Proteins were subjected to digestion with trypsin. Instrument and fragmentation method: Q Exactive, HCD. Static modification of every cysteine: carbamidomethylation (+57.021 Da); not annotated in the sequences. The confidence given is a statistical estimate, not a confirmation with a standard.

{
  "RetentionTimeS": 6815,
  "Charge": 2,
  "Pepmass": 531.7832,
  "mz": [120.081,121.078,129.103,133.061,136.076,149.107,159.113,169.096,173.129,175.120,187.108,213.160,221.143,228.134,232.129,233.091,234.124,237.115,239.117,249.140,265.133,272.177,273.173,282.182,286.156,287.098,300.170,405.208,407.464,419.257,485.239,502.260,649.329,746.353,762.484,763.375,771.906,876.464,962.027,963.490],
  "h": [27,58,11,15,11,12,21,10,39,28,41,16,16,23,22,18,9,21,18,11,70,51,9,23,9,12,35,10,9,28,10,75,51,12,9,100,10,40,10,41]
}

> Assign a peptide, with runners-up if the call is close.
VSLNFPTER (99%)

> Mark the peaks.
- y6, 763.375
- y4, 502.260
- y5, 649.329
- y8, 963.490
- b2, 187.108
- y7, 876.464
- y1, 175.120
- Imm-F, 120.081
- b3-H2O, 282.182
- int. LN, 228.134
- a2, 159.113
- y6-NH3, 746.353
- y4-NH3, 485.239
- b2-H2O, 169.096
- y3, 405.208
- y2-H2O, 286.156